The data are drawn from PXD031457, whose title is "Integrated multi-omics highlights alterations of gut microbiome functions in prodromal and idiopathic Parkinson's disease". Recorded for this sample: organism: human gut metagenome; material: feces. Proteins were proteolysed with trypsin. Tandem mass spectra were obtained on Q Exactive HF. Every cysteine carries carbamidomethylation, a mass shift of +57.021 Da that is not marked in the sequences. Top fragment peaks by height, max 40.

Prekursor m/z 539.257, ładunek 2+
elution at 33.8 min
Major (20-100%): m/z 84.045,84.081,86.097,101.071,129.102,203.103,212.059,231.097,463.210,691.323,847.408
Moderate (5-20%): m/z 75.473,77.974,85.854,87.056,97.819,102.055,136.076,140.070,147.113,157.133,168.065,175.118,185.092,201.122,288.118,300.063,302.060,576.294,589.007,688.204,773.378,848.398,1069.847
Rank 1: TEGVDLSNDK (99%)
Elemental formula: C43H72N12O20
Theoretical neutral mass: 1076.4986 Da
Matched intensity: 71%
Bonds covered: 6 of 9
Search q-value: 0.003
Observed mass: 1076.499 Da
Order not fixed by the main ion series: T1-E2, S7-D9
Fragment matches: Imm-E-H2O 84.045 | Imm-K-NH3 84.081 | Imm-L/I 86.097 | Imm-N 87.056 | Imm-E 102.055 | y1-H2O 129.102 | y1 147.113 | internal LS 201.122 | a2 203.103 | b2 231.097 | b3 288.118 | y4 463.210 | y5 576.294 | y6 691.323 | y7-NH3 773.378 | y8 847.408 | y8 13C 848.398